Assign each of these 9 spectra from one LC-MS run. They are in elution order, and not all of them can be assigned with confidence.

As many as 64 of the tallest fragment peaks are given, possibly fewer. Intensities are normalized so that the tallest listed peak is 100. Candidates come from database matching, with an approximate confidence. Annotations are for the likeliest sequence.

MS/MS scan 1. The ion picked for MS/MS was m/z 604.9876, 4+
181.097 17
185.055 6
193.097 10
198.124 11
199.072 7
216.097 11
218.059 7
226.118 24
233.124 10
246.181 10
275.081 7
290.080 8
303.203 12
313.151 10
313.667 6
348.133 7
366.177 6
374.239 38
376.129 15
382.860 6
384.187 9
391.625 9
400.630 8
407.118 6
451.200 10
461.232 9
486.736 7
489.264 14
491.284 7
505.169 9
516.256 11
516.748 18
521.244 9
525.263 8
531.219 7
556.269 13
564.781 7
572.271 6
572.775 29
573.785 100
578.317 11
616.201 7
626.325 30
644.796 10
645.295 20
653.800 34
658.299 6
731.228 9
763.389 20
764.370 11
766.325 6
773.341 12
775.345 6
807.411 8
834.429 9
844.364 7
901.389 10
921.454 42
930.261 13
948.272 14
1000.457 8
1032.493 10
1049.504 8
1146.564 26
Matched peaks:
* 246.181 = y2
* 303.203 = y3
* 374.239 = y4
* 489.264 = y5
* 626.325 = y6
* 313.667 = y6 2+
* 763.389 = y7
* 834.429 = y8
* 921.454 = y9
* 461.232 = y9 2+
* 1049.504 = y10
* 525.263 = y10 2+
* 1146.564 = y11
* 573.785 = y11 2+
* 382.860 = y11 3+
* 653.800 = y12 2+
* 216.097 = b3
* 376.129 = b4
* 505.169 = b5
* 731.228 = b7
* 948.272 = b9
* 1032.493 = y10-NH3
* 516.256 = y10-H2O 2+
* 516.748 = y10-NH3 2+
* 564.781 = y11-H2O 2+
* 644.796 = y12-H2O 2+
* 616.201 = b6-H2O
* 930.261 = b9-H2O
* 348.133 = a4
* 198.124 = internal PQ-CO
* 218.059 = internal GC[+57.0215]
* 226.118 = internal PQ
* 275.081 = internal GGC[+57.0215]
* 290.080 = internal C[+57.0215]E
* 313.151 = internal PQS
* 384.187 = internal PQSA
* 521.244 = internal PQSAH
Peptide candidates:
- TGGC[+57.0215]EED[-18.0106]C[+57.0215]GYC[+57.0215]PQSAHHDAGVK (confidence 50%)
- TGGC[+57.0215]EE[-18.0106]DC[+57.0215]GYC[+57.0215]PQSAHHDAGVK (confidence 35%)
- TGGC[+57.0215]E[-18.0106]EDC[+57.0215]GYC[+57.0215]PQSAHHDAGVK (confidence 5%)
Observed mass: 2415.921 Da

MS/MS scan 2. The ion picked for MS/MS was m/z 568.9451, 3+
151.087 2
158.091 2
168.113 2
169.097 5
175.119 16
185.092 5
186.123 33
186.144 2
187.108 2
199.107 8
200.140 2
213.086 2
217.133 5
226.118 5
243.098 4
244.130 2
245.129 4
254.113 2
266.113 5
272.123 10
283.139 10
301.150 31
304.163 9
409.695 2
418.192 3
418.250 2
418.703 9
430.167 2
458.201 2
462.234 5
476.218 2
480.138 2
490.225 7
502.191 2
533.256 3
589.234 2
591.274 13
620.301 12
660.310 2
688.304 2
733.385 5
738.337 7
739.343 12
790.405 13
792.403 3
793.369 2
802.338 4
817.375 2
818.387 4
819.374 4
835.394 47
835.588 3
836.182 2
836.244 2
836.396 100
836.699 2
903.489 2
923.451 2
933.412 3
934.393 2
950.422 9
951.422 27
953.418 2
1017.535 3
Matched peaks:
* 175.119 = y1
* 620.301 = y5
* 733.385 = y6
* 790.405 = y7
* 903.489 = y8
* 1017.535 = y9
* 226.118 = b2
* 502.191 = b4
* 589.234 = b5
* 688.304 = b6
* 802.338 = b7
* 158.091 = y1-NH3
* 738.337 = b7-CH4SO
Peptide candidates:
- KN[-17.0265]EM[+15.9949]SVNIGISDKDR (confidence 30%)
- something unlisted (confidence 70%)
Observed mass: 1703.813 Da

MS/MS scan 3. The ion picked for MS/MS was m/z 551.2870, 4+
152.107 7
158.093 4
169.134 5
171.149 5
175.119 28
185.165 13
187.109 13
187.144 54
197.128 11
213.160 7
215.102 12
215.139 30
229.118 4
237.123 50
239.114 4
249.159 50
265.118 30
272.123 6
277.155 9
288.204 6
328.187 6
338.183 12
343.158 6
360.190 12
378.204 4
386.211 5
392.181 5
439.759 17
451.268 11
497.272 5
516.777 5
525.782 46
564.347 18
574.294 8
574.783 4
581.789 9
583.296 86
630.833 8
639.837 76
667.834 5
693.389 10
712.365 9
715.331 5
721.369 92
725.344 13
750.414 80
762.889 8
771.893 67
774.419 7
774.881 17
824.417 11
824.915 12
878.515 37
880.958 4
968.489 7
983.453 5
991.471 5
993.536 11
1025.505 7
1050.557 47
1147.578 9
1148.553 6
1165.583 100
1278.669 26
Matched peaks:
* 175.119 = y1
* 774.419 = y7
* 968.489 = y8
* 1025.505 = y9
* 581.789 = y10 2+
* 667.834 = y12 2+
* 725.344 = y13 2+
* 774.881 = y14 2+
* 824.417 = y15 2+
* 880.958 = y16 2+
* 343.158 = b4
* 158.093 = y1-NH3
* 824.915 = y15 2+ isotope
Peptide candidates:
- AGVDVIVVDTAHGH[+57.0215]SQGVLDR (confidence 25%)
- AGVDVIVVDTAH[+57.0215]GHSQGVLDR (confidence 10%)
- something unlisted (confidence 65%)
Observed mass: 2201.119 Da

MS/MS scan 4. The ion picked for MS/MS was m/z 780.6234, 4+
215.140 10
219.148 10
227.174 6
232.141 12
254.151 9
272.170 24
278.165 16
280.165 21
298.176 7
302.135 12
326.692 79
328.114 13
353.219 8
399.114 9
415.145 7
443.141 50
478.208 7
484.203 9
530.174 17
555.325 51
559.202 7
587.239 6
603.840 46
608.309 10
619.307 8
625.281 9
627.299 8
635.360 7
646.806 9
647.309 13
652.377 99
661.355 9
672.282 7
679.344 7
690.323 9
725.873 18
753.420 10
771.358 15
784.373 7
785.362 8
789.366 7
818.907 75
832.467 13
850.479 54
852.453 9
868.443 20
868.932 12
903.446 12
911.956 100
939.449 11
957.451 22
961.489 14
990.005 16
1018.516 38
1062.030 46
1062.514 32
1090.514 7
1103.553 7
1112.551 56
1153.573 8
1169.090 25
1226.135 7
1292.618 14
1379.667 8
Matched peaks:
* 272.170 = y2
* 555.325 = y5
* 278.165 = y5 2+
* 652.377 = y6
* 326.692 = y6 2+
* 753.420 = y7
* 850.479 = y8
* 1292.618 = y12
* 646.806 = y12 2+
* 690.323 = y13 2+
* 789.366 = b8
* 957.451 = b10
* 1153.573 = b12
* 635.360 = y6-NH3
* 832.467 = y8-H2O
* 1062.514 = y10-H2O
* 254.151 = b3-H2O
* 353.219 = b4-H2O
* 771.358 = b8-H2O
* 939.449 = b10-H2O
* 280.165 = internal PVT-H2O
* 298.176 = internal PVT
* 302.135 = internal SVD
* 328.114 = internal PDD
* 415.145 = internal SPDD
* 443.141 = internal PDDD
* 627.299 = internal PVTAEE
* 647.309 = y12 2+ isotope
Peptide candidates:
- LASVDSDTPAPVTAEEGVSPDDDPTPPSVPR selected as M+1 (confidence 90%)
Modified residues: none | Calculated monoisotopic mass: 3117.4626 Da | Observed mass: 3118.464 Da (M+1 peak)

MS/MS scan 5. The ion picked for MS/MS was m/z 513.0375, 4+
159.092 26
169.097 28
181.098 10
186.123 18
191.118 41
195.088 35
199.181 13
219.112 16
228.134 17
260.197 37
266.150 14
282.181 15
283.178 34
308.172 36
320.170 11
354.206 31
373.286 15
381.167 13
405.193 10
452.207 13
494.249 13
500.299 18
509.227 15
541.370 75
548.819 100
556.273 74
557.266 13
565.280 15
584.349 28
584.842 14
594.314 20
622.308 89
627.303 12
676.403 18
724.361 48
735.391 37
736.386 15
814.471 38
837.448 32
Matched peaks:
* 260.197 = y2
* 373.286 = y3
* 541.370 = y5
* 814.471 = y8
* 500.299 = y9 2+
* 548.819 = y10 2+
* 584.349 = y11 2+
* 308.172 = b3
* 494.249 = b4
* 565.280 = b5
* 622.308 = b6
* 735.391 = b7
* 594.314 = a6
* 169.097 = internal AP
* 191.118 = internal FA-CO
* 195.088 = internal GH
* 219.112 = internal FA
* 282.181 = internal PAI
* 283.178 = internal PK[+57.0215]
* 381.167 = internal GHW
* 452.207 = internal GHWA
* 556.273 = internal PK[+57.0215]GTD
* 159.092 = immonium W
Peptide candidates:
- IGHWAGIFAPK[+57.0215]GTDPAIIK (confidence 75%)
- something unlisted (confidence 25%)
Observed mass: 2048.121 Da

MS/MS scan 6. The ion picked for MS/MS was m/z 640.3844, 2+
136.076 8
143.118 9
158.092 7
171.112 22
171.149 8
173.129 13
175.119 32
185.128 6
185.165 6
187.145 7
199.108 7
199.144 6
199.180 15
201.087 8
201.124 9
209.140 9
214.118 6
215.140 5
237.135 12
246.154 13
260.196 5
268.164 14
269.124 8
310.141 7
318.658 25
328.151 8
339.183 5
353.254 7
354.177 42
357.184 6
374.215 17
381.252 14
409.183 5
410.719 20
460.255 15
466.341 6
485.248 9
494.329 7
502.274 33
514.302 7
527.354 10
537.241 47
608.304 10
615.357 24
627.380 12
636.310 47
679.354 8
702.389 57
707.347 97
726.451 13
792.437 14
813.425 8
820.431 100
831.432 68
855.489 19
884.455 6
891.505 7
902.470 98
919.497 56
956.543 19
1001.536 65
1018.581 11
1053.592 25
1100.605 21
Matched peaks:
* 175.119 = y1
* 514.302 = y4
* 627.380 = y5
* 726.451 = y6
* 855.489 = y7
* 956.543 = y8
* 1053.592 = y9
* 158.092 = y1-NH3
* 199.180 = a2
Peptide candidates:
- ILPTEVLELPR (confidence 90%)
Modified residues: none | Calculated monoisotopic mass: 1278.7547 Da | Observed mass: 1278.754 Da | Termini: one end was not made by the enzyme

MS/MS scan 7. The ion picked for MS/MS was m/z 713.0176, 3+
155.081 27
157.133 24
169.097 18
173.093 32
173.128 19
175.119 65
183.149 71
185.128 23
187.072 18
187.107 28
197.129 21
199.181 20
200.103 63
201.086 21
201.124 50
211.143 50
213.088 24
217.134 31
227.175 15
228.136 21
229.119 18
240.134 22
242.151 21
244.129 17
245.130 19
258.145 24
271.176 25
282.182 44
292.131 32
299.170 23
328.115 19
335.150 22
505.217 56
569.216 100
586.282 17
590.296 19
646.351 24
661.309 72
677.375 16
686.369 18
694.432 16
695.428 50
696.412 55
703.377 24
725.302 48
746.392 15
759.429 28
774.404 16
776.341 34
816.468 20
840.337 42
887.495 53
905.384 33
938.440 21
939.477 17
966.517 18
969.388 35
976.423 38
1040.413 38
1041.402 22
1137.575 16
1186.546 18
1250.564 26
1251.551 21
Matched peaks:
* 175.119 = y1
* 335.150 = y2
* 569.216 = y4
* 725.302 = y6
* 840.337 = y7
* 969.388 = y8
* 1040.413 = y9
* 1250.564 = y11
* 661.309 = y12 2+
* 200.103 = b3
* 299.170 = b4
* 590.296 = b6
* 703.377 = b7
* 816.468 = b8
* 887.495 = b9
* 505.217 = y4-CH4SO
* 776.341 = y7-CH4SO
* 905.384 = y8-CH4SO
* 1186.546 = y11-CH4SO
* 271.176 = a4
* 228.136 = internal GAV
* 244.129 = internal GVS
* 282.182 = internal LAP
Peptide candidates:
- AGAVYQLLAPLAEN[+0.9840]GVSM[+15.9949]C[+57.0215]R (confidence 99%)
Modified residues: deamidation on N14, oxidation on M18 and carbamidomethylation on C19 | Calculated monoisotopic mass: 2136.0344 Da | Observed mass: 2136.031 Da

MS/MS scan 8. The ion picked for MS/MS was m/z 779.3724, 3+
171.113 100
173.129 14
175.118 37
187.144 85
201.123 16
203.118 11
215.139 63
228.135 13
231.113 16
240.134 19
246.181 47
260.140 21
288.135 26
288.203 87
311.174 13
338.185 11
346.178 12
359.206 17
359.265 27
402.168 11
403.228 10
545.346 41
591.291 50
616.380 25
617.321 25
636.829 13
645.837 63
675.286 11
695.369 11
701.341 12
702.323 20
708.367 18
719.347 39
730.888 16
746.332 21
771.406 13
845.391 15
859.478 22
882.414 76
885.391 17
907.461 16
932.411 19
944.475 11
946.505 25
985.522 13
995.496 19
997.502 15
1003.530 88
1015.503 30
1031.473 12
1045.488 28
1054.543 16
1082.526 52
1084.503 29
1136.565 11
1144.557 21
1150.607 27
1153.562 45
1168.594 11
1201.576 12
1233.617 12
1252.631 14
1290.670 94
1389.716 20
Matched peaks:
* 175.118 = y1
* 288.203 = y2
* 403.228 = y3
* 591.291 = y5
* 719.347 = y6
* 882.414 = y7
* 995.496 = y8
* 1082.526 = y9
* 1153.562 = y10
* 1252.631 = y11
* 215.139 = b2
* 346.178 = b3
* 701.341 = y6-H2O
* 702.323 = y6-NH3
* 187.144 = a2
Peptide candidates:
- TLMFN[+0.9840]GYGAQVASLYQGMDLR (confidence 85%)
- something unlisted (confidence 15%)
Modified residues: deamidation on N5 | Calculated monoisotopic mass: 2335.0977 Da | Observed mass: 2335.095 Da

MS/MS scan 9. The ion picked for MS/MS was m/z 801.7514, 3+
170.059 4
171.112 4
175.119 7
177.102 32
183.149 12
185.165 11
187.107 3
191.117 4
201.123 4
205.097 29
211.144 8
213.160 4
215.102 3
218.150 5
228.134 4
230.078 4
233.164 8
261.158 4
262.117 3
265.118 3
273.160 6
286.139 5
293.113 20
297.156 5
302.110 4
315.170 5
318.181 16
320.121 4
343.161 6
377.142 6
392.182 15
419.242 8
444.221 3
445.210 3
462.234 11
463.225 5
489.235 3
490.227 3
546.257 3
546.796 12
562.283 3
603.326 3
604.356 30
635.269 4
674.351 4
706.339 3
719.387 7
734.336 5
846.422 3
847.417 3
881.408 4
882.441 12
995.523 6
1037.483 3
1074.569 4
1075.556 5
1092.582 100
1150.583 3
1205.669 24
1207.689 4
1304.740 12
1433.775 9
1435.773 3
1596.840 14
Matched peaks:
* 175.119 = y1
* 419.242 = y3
* 604.356 = y5
* 719.387 = y6
* 882.441 = y7
* 995.523 = y8
* 1092.582 = y9
* 546.796 = y9 2+
* 1205.669 = y10
* 1304.740 = y11
* 1433.775 = y12
* 1596.840 = y13
* 205.097 = b2
* 318.181 = b3
* 1075.556 = y9-NH3
* 177.102 = a2
* 171.112 = internal GI
* 183.149 = internal IP-CO
* 185.165 = internal VI-CO
* 211.144 = internal IP
* 213.160 = internal VI
* 230.078 = internal GDG
* 233.164 = internal FI-CO
* 261.158 = internal FI
* 265.118 = internal YE-CO
* 286.139 = internal DGI
* 293.113 = internal YE
* 320.121 = internal FGD
* 343.161 = internal GDGI
* 377.142 = internal FGDG
* 392.182 = internal YEV
* 489.235 = internal PLYN[+0.9840]
* 546.257 = internal PLYN[+0.9840]G
* 674.351 = internal PLYN[+0.9840]GK
Peptide candidates:
- GFIFGDGIYEVIPLYN[+0.9840]GKPFR (confidence 99%)
Modified residues: deamidation on N16 | Calculated monoisotopic mass: 2402.2311 Da | Observed mass: 2402.232 Da

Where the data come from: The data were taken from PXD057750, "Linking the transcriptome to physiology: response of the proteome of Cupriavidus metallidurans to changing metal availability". Source species: Cupriavidus metallidurans CH34. The sample: medium: Tris-buffered mineral salt medium with sodium gluconate. Digestion: trypsin. Instrument and fragmentation method: Orbitrap Exploris 480, HCD.